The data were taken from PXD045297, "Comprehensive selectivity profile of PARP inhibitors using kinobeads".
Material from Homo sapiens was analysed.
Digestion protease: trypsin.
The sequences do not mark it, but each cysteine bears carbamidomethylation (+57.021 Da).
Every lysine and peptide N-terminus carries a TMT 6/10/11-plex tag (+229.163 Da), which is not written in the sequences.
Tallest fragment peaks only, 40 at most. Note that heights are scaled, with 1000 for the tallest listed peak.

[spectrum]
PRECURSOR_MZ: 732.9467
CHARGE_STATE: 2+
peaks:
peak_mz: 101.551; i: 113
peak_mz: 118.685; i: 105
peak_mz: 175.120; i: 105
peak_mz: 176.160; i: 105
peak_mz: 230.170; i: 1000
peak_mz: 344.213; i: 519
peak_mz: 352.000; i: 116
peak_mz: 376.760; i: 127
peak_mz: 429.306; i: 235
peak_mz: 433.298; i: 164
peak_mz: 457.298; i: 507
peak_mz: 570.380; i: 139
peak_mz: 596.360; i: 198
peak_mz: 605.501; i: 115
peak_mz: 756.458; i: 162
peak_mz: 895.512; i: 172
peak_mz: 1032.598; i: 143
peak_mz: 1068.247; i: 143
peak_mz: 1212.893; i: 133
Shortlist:
* NLLGELYGK	99%
Chemical formula: C62[13C]8H115N13[15N]2O18 | Mass error: +2.4 ppm | Bonds covered: 6 of 8 | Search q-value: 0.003 | From protein: Phosphorylase b kinase regulatory subunit alpha, liver isoform (PHKA2, P46019) | Location: 805-813 | Protein's organism: Homo sapiens | Neutral mass: 1463.879 Da
Peaks accounted for: 230.17 = whole tag, 344.21 = b1+, 429.31 = a2+, 433.30 = y2+, 457.30 = b2+, 570.38 = b3+, 596.36 = y3+, 756.46 = b5+, 895.51 = y6+, 1032.60 = b7+